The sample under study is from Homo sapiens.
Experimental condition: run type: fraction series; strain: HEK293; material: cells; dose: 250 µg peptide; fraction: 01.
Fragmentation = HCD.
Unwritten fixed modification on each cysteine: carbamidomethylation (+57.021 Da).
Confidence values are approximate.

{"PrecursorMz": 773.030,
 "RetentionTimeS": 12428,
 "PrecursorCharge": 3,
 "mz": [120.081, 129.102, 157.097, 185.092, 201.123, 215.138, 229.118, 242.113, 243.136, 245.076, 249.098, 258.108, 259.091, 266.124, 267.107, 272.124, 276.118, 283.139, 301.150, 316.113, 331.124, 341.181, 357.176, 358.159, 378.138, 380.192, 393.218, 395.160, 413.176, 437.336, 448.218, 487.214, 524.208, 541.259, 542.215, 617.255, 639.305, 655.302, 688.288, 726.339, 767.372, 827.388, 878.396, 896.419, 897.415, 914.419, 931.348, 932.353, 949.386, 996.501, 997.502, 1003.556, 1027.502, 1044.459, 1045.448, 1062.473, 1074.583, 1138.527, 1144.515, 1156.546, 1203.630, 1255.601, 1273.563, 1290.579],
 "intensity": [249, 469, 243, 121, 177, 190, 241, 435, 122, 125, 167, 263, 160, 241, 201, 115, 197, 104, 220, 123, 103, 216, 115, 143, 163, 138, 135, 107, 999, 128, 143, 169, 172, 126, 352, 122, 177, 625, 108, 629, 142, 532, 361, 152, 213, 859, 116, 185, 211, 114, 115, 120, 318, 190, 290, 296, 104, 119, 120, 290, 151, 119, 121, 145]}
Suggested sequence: GVDNTFADELVELSTALEHQE
Posterior probability: 0.99
Mods: none | Chemical formula: C99H153N25O39 | Explained intensity: 72% | Bond coverage: 14 of 20 | Protein: Complement component 1 Q subcomponent-binding protein, mitochondrial (C1QBP, Q07021) | Location: 247-267 | Neutral mass: 2316.068 Da | Residues whose order the peaks leave open: G1-V2, N4-T5, F6-E9, Q20-E21
Fragment annotation:
m/z 120.081: Imm-F
m/z 129.102: a2
m/z 157.097: b2
m/z 201.123: internal-LS
m/z 229.118: internal-VE
m/z 245.076: internal-DE
m/z 249.098: internal-EH-H2O
m/z 258.108: y2-H2O
m/z 259.091: y2-NH3
m/z 266.124: internal-HQ
m/z 267.107: internal-EH
m/z 272.124: b3
m/z 276.118: y2
m/z 316.113: internal-ADE
m/z 331.124: internal-DNT
m/z 358.159: internal-DEL
m/z 380.192: internal-LEH
m/z 413.176: y3
m/z 487.214: b5
m/z 524.208: y4-H2O
m/z 542.215: y4
m/z 617.255: b6-NH3
m/z 655.302: y5
m/z 688.288: b7-NH3
m/z 726.339: y6
m/z 827.388: y7
m/z 914.419: y8
m/z 932.353: b9-NH3
m/z 949.386: b9
m/z 1027.502: y9
m/z 1044.459: b10-H2O
m/z 1045.448: b10-NH3
m/z 1062.473: b10
m/z 1138.527: y10-H2O
m/z 1144.515: b11-NH3
m/z 1156.546: y10
m/z 1255.601: y11
m/z 1273.563: b12-NH3
m/z 1290.579: b12